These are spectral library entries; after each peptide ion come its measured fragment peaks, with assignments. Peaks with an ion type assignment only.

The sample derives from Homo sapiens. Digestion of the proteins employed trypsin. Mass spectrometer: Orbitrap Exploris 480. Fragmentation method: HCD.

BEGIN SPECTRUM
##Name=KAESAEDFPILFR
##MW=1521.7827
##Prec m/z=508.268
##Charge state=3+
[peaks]
120.0809; 1.000 "imm(F)"
175.1187; 0.198 "y1"
183.1495; 0.145 "int(PI-CO)"
211.1443; 0.082 "int(PI)"
305.1606; 0.052 "y2-NH3"
322.1880; 0.063 "y2"
323.2082; 0.233 "y5^2+"
329.1824; 0.052 "b3"
418.2430; 0.040 "y3-NH3"
435.2715; 0.294 "y3"
487.2540; 0.098 "b5"
548.3554; 0.267 "y4"
616.2950; 0.082 "b6"
645.4088; 0.723 "y5"
731.3207; 0.411 "b7"
878.3929; 0.107 "b8"
END SPECTRUM
Assignment confidence: secure

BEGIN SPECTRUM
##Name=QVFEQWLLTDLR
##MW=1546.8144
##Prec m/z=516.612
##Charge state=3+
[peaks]
120.0809; 0.432 "imm(F)"
159.0917; 0.749 "imm(W)"
175.1193; 0.146 "y1"
200.1399; 0.059 "a2"
228.1348; 0.076 "b2"
271.1763; 0.056 "y2-NH3"
277.1189; 0.158 "int(FE)"
288.2032; 1.000 "y2"
357.1941; 0.064 "b3-H2O"
403.2308; 0.101 "y3"
405.1774; 0.116 "int(FEQ)"
486.2375; 0.059 "b4-H2O"
504.2795; 0.349 "y4"
614.2931; 0.174 "b5-H2O"
617.3625; 0.751 "y5"
632.3006; 0.136 "b5"
730.4473; 0.243 "y6"
801.3645; 0.089 "b6-NH3"
818.3870; 0.080 "b6"
END SPECTRUM
Assignment confidence: secure

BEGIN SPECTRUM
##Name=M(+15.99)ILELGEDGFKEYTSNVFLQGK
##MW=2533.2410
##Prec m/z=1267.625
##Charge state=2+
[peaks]
129.1024; 0.141 "y1-H2O"
147.1132; 0.058 "y1"
186.1240; 0.070 "y2-H2O"
197.1284; 0.083 "b2-CH4SO"
204.1343; 0.372 "y2"
233.1319; 0.616 "a2"
243.1337; 0.137 "int(LE)"
261.1269; 0.630 "b2"
261.1589; 0.058 "int(FL)"
310.2131; 0.132 "b3-CH4SO"
314.1826; 0.299 "y3-H2O"
315.1660; 0.344 "y3-NH3"
332.1929; 0.452 "y3"
356.2188; 0.127 "int(ILE)"
374.2110; 0.562 "b3"
439.2555; 0.210 "b4-CH4SO"
445.2770; 0.523 "y4"
503.2530; 0.417 "b4"
552.3394; 0.063 "b5-CH4SO"
588.3439; 0.064 "a5"
592.3454; 0.591 "y5"
616.3355; 0.127 "b5"
691.4133; 0.128 "y6"
802.4014; 0.049 "b7"
805.4585; 0.076 "y7"
892.4933; 0.142 "y8"
913.9195; 0.081 "b16-NH3^2+"
917.4361; 0.071 "b8"
959.9672; 0.107 "y17^2+"
971.9603; 0.104 "b17^2+"
993.5346; 0.188 "y9"
1016.5079; 0.077 "y18^2+"
1017.0059; 0.166 "y18^2+ M+1"
1072.5172; 0.054 "y19-NH3^2+"
1081.0259; 0.058 "y19^2+"
1081.5315; 0.138 "y19^2+ M+1"
1137.5673; 0.088 "y20^2+"
1138.0667; 0.205 "y20^2+ M+1"
1156.6046; 0.156 "y10"
1235.6316; 0.580 "precursor-CH4SO^2+"
1236.1310; 1.000 "precursor-CH4SO^2+ M+1"
1314.6604; 0.074 "b12-CH4SO"
1378.6603; 0.055 "b12"
1413.7378; 0.139 "y12"
1477.7296; 0.051 "b13-CH4SO"
1617.8271; 0.232 "y14"
1732.8503; 0.125 "y15"
1918.9259; 0.207 "y17"
1942.9309; 0.050 "b17"
2025.9846; 0.060 "b18-CH4SO"
2032.0068; 0.071 "y18"
2032.9999; 0.114 "y18 M+1"
2161.0500; 0.051 "y19"
2162.0388; 0.076 "y19 M+1"
END SPECTRUM
Assignment confidence: secure

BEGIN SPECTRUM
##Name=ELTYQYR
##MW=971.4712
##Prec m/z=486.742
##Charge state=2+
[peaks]
136.0755; 0.898 "imm(Y)"
175.1186; 0.600 "y1"
215.1387; 0.908 "a2"
225.1235; 0.127 "b2-H2O"
243.1337; 0.128 "b2"
321.1555; 0.114 "y2-NH3"
326.1704; 0.139 "b3-H2O"
338.1819; 0.449 "y2"
393.1770; 0.052 "int(TYQ)"
466.2402; 0.718 "y3"
612.2755; 0.058 "y4-NH3"
629.3034; 0.684 "y4"
713.3296; 0.042 "y5-NH3"
730.3519; 1.000 "y5"
843.4299; 0.040 "y6"
END SPECTRUM
Assignment confidence: secure